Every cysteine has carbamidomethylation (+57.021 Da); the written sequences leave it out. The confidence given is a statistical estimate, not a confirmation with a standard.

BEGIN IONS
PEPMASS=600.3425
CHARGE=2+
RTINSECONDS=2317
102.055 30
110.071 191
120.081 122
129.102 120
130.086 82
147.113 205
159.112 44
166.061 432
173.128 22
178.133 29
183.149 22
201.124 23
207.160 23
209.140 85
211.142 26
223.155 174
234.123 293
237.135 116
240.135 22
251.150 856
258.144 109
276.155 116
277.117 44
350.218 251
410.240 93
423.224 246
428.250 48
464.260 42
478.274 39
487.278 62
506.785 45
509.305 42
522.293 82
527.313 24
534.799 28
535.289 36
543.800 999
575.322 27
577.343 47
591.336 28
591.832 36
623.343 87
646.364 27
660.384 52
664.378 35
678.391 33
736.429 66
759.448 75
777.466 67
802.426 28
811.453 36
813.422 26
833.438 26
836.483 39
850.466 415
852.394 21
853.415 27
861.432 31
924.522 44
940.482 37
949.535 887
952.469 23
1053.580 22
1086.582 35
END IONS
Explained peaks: E immonium at 102.055; H immonium at 110.071; F immonium at 120.081; y1-H2O at 129.102; y1-NH3 at 130.086; y1 at 147.113; int(TV-CO) at 173.128; int(TV) at 201.124; int(HV-CO) at 209.140; a2 at 223.155; int(HV) at 237.135; b2 at 251.150; y2-H2O at 258.144; y2 at 276.155; int(FE) at 277.117; b3 at 350.218; y3 at 423.224; int(VNLT) at 428.250; b4 at 464.260; y4 at 522.293; y9-H2O^2 at 534.799; y9-NH3^2 at 535.289; y9^2 at 543.800; b5 at 577.343; parent-H2O^2 at 591.336; parent-NH3^2 at 591.832; y5 at 623.343; b6-H2O at 660.384; b6 at 678.391; y6 at 736.429; b7-H2O at 759.448; b7 at 777.466; y7-NH3 at 833.438; y7 at 850.466; b8 at 924.522; y8 at 949.535; b9 at 1053.580; y9 at 1086.582
Candidate sequences:
- IHVNLTVFEK (99%)
Mods: none
Formula: C56H90N14O15
Share of listed intensity explained: 79%
Precursor neutral mass: 1198.670 Da
Residues the ladder does not order: none

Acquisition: Conditions of this sample: run type: standard. Acquired with HCD fragmentation. Origin: chemical peptide synthesis.